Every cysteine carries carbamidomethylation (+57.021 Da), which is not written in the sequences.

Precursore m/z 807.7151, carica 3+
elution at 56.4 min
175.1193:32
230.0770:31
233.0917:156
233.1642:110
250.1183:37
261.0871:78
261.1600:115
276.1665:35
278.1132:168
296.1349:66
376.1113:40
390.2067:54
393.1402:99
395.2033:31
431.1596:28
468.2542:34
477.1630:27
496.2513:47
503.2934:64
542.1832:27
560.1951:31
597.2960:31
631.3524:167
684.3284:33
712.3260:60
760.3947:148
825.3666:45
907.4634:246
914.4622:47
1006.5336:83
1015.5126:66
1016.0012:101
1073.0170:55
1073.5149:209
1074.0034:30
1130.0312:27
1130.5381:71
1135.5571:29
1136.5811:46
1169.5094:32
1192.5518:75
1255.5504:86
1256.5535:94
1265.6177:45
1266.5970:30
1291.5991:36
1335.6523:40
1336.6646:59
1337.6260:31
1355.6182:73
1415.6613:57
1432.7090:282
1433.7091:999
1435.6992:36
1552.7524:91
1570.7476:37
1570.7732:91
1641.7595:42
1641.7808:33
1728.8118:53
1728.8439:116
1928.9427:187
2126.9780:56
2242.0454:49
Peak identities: 1432.7090 is y12, 907.4634 is y7, 278.1132 is b2, 631.3524 is y5, 760.3947 is y6, 393.1402 is b3, 1006.5336 is y8, 261.0871 is b2-NH3, 296.1349 is internal SAH, 503.2934 is y4, 1336.6646 is y11 isotope, 390.2067 is y3, 376.1113 is b3-NH3, 1335.6523 is y11, 250.1183 is a2, 276.1665 is y2, 175.1193 is y1, 395.2033 is internal VSAH, 477.1630 is b4-NH3
Best hit: YNDTTVSAHPAEEVFEQLNTR
Probability correct: 0.99
Mass error: -0.4 ppm; Cleavages seen: 12 of 20; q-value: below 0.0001; Source protein: ubiquitinyl hydrolase 1 (SMACR_08750, A0A8S9A009); Species: Sordaria macrospora; Neutral mass: 2420.123 Da

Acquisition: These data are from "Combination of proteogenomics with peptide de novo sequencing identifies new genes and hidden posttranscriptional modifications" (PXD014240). This sample is of Sordaria macrospora origin. Sample conditions: strain: R19027 (wild type); genotype: wild type; genome: PRJNA391581; material: mycelium; time: 7 days; medium: BMM liquid medium; method: trypsin digestion, pH 8. Protease used: trypsin.